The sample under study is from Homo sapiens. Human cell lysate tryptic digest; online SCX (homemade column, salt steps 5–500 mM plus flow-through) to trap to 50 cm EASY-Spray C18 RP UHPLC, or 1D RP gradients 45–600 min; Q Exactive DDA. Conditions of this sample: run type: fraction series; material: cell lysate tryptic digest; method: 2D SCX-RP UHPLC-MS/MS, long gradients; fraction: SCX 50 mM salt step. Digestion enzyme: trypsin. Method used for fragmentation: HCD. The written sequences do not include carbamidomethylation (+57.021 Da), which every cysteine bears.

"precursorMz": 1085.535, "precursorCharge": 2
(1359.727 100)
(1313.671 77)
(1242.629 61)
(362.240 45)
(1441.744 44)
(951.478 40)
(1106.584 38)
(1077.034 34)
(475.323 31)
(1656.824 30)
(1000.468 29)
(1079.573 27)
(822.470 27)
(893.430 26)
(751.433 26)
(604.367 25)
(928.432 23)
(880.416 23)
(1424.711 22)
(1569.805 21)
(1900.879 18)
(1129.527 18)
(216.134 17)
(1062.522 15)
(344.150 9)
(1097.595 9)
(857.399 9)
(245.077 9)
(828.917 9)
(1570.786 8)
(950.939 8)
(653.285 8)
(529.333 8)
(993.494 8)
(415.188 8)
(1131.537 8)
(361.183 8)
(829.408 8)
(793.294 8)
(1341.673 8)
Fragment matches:
362.24	y3 +SKK
475.32	y4 +I
604.37	y5 +E
751.43	y6 +F
822.47	y7 +A
1079.57	y9 +QE
1242.63	y10 +Y
1313.67	y11 +A
1441.74	y12 +Q
1569.81	y13 +Q
1656.82	y14 +S
828.92	y14^2+
893.43	y15^2+ +Q(+0.98)
1900.88	y16 +D
950.94	y16^2+
1000.47	y17^2+ +V
857.40	b8
928.43	b9 +A
1424.71	y12-17
829.41	a8
1077.03	p-17^2+
216.13	int. SK
245.08	int. DQ(+0.98)
Possible peptides: {"GIVDQ(+0.98)SQQAYQEAFEISKK": "highly likely"}
Modified residues: deamidation on Q5
Calculated monoisotopic mass: 2169.0590 Da
Matched intensity: 66%
Protein match: 14-3-3 protein zeta/delta (YWHAZ, P63104)
Protein positions: 140-158
Observed mass: 2169.055 Da
Order taken from the database: G1-I2, Q11-E12, S17-K19